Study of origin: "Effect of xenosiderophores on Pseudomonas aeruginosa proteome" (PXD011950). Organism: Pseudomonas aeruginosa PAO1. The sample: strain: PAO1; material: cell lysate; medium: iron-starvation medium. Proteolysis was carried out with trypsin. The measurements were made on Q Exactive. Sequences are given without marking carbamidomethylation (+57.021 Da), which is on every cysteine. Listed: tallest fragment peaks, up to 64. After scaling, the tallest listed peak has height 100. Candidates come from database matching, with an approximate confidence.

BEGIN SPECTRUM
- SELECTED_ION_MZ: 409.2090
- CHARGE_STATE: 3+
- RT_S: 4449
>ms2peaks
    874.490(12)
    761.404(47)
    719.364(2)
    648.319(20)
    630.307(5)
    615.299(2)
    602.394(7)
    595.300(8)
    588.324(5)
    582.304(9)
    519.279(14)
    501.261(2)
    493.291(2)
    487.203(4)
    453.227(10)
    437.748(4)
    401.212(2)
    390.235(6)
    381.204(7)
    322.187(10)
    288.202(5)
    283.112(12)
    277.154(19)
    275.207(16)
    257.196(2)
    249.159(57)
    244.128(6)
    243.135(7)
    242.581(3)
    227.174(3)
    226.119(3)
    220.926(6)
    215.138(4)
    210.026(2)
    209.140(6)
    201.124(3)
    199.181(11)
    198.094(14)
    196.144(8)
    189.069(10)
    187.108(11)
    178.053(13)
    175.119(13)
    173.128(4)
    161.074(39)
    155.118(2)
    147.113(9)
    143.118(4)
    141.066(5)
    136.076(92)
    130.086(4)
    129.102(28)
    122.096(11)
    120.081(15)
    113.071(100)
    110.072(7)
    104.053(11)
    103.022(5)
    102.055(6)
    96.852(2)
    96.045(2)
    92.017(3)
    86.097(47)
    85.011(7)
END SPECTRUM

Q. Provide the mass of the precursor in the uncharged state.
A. 1224.605 Da, i.e. (m/z − 1.00728) × 3.

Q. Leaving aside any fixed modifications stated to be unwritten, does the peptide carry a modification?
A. No, none to report.

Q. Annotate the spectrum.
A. 147.113 -> y1, 275.207 -> y2, 390.235 -> y3, 519.279 -> y4, 648.319 -> y5, 761.404 -> y6, 381.204 -> y6²⁺, 874.490 -> y7, 437.748 -> y7²⁺, 189.069 -> b2, 129.102 -> y1-H2O, 130.086 -> y1-NH3, 257.196 -> y2-H2O, 187.108 -> y3-NH3²⁺, 630.307 -> y5-H2O, 161.074 -> a2, 199.181 -> internal LL-CO, 215.138 -> internal LE-CO, 227.174 -> internal LL, 243.135 -> internal LE, 244.128 -> internal DK, 249.159 -> internal YL-CO, 277.154 -> internal YL, 487.203 -> internal LEED, 86.097 -> L/I immonium, 102.055 -> E immonium, 104.053 -> M immonium, 136.076 -> Y immonium

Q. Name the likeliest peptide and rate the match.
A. GMYLLEEDKK (near certain)

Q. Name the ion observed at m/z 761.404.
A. The peak at m/z 761.404 comes from y6, that is, the last 6 residues (LEEDKK), charge 1+.

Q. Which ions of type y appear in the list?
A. y1, y2, y3, y4, y5, y6 and y7.

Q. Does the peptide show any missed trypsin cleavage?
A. The chain stayed uncut after K9, which makes 1.

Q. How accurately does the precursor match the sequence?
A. Since the calculated m/z is 409.2093, the error works out to -0.7 ppm.